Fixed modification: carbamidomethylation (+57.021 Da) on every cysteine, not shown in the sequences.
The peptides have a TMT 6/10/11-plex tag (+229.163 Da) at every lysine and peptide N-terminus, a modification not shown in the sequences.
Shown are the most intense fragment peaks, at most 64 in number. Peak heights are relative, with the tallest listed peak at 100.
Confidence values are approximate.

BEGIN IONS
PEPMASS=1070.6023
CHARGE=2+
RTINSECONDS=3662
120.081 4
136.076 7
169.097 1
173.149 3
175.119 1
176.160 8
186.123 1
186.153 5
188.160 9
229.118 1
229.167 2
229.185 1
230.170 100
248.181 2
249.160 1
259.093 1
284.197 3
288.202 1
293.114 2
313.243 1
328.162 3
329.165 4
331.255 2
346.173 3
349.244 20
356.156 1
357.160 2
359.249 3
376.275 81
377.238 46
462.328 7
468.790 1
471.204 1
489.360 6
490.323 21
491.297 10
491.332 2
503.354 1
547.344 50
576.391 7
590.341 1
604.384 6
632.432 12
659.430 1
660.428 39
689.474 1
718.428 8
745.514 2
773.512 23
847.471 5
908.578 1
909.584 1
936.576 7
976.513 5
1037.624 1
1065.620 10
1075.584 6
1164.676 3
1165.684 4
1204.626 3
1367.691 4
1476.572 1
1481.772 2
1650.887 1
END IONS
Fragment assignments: {"376.275": "y1", "491.297": "y2", "604.384": "y3", "718.428": "y4", "847.471": "y5", "976.513": "y6", "1075.584": "y7", "1204.626": "y8", "1367.691": "y9", "1650.887": "y12", "377.238": "b1", "490.323": "b2", "547.344": "b3", "660.428": "b4", "773.512": "b5", "936.576": "b6", "1065.620": "b7", "1164.676": "b8", "359.249": "y1-NH3", "349.244": "a1", "462.328": "a2", "632.432": "a4", "745.514": "a5", "908.578": "a6", "1037.624": "a7", "229.118": "internal-EV", "259.093": "internal-EE", "284.197": "internal-LGL", "293.114": "internal-YE", "120.081": "immonium F", "136.076": "immonium Y", "230.170": "tag ion", "909.584": "a6 M+1"}
Best match: FLGLLYEVEENIDK
Match confidence: confident
Calculated mass: 2139.1869 Da; Matched intensity: 86%; Protein match: E3 SUMO-protein ligase RanBP2 (Ranbp2, Q9ERU9); Measured neutral mass: 2139.190 Da; Stretches of unproven order: none

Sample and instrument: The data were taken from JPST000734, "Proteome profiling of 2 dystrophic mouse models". The sample under study is from Mus musculus. The sample: strain: C57BL/6 background; material: tibialis anterior muscle; health: mixed: healthy and Duchenne muscular dystrophy models; time: 80 weeks of age; multiplexed genotypes: wild type, mdx, mdx52 (3 mice each); fraction: IEF fraction 26. Digested with trypsin. Setup: Q Exactive, HCD.